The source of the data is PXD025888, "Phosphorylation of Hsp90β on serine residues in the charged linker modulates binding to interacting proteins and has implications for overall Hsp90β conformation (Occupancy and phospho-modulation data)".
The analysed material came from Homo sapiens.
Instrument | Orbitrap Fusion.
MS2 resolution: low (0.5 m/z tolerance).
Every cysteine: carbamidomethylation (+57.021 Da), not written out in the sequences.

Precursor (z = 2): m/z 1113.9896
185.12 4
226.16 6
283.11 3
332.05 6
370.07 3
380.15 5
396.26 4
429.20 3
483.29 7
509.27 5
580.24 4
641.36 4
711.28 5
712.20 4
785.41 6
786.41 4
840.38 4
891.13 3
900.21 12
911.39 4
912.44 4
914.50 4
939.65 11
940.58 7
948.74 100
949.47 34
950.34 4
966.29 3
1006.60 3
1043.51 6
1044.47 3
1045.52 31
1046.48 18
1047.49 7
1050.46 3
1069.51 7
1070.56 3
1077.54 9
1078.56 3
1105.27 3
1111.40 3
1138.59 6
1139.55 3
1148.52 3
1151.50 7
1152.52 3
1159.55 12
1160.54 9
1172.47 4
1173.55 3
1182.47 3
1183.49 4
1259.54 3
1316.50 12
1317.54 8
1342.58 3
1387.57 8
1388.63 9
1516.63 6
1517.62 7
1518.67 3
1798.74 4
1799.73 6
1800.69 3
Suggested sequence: SEDPPGQEAGSEEEGSSASGLAK(+8.01) (99%)
Modified residues: a heavy SILAC label on K23 | Matched intensity: 47% | Bonds covered: 14 of 22 | Protein match: Clustered mitochondria protein homolog (CLUH, O75153) | Protein positions: 654-676 | Measured neutral mass: 2225.965 Da
Annotation:
948.74  y20++
1316.50  y14
900.21  y19++
939.65  y20-H2O++
1317.54  y14 isotope
1387.57  y15
483.29  y5
785.41  y9
1043.51  y11
1516.63  y16
332.05  b3
226.16  y2
396.26  y4
911.39  b9
914.50  y10
1798.74  y19
1172.47  y12
786.41  y9 isotope
840.38  b8
641.36  y7
429.20  b4
1259.54  y13
1044.47  y11 isotope
1173.55  y12 isotope